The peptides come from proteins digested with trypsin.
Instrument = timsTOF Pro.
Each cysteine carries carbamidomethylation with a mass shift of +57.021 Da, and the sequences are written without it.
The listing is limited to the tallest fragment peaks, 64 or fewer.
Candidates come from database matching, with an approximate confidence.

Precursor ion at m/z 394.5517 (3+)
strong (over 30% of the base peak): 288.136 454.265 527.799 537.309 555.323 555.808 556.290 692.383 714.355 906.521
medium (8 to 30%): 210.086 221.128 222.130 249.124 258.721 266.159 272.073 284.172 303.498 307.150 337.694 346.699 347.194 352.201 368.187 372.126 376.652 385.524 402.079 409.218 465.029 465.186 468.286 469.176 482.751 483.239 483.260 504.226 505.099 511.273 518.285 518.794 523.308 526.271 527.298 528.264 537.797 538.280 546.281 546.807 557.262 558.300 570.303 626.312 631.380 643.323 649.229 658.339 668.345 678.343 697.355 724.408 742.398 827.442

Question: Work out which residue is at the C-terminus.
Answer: K = lysine.

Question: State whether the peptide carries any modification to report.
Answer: No, there is none to report.

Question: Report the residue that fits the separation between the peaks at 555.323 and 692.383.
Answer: They sit 137.060 apart, and that matches histidine (H) (residue mass 137.059).

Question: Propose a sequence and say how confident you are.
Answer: {"AGFTLHSAIHK": "secure, 99%"}

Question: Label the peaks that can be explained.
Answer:
y2	284.172
y6-H2O^2	337.694
y6^2	346.699
int TLH	352.201
int LHSA	409.218
y4	468.286
y9-H2O^2	518.285
y9^2	527.298
y5-H2O	537.309
y10-H2O^2	546.807
y5	555.323
y10^2	555.808
y6	692.383
b7	714.355
y8	906.521

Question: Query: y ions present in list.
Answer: y2, y4, y5, y6, y8, y9 and y10.